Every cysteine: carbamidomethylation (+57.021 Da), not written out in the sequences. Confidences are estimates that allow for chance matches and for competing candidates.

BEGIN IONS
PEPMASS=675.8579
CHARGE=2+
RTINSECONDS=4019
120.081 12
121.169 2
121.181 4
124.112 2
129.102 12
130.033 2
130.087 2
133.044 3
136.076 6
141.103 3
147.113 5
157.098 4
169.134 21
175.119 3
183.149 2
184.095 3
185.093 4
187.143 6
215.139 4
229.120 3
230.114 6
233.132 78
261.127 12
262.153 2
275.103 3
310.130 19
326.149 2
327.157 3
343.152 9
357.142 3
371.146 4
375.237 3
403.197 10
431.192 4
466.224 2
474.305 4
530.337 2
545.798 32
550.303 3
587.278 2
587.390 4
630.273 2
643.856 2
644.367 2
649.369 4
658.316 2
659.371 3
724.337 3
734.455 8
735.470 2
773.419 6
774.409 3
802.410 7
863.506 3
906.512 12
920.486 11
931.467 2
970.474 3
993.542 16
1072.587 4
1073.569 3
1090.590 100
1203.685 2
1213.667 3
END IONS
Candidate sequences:
1. M[Oxidation]LPSGDFLVLSR - 99%
Molecular formula: C60H99N15O18S
Theoretical neutral mass: 1349.7013 Da
Error: -0.1 ppm
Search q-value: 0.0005
Observed mass: 1349.701 Da
Stretches of unproven order: G5-D6
Annotated peaks: 120.081 is F immonium, 157.098 is internal PS-CO, 175.119 is y1, 185.093 is internal PS, 233.132 is a2, 261.127 is b2, 262.153 is y2, 357.142 is internal PSGD, 375.237 is y3, 474.305 is y4, 545.798 is y10²⁺, 587.390 is y5, 734.455 is y6, 906.512 is y8, 993.542 is y9, 1072.587 is y10-H2O, 1073.569 is y10-NH3, 1090.590 is y10, 1203.685 is y11

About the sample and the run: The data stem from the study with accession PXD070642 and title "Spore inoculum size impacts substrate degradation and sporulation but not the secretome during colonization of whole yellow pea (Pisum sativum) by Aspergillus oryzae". Organisms in this study: Lathyrus oleraceus and Aspergillus oryzae RIB40. The study asks how spore inoculum size affects solid-state fermentation of whole yellow pea by Aspergillus oryzae, grown for 7 days. Aqueous extracts of colonized peas from different inoculum sizes were compared by secretome proteomics, alongside enzyme assays, colonization, biomass loss and sporulation. Conditions of this sample: material: aqueous extract of colonized pea; time: 7 days; medium: whole yellow pea (solid-state fermentation). Proteins were subjected to digestion with trypsin. Instrument used: Orbitrap Exploris 480.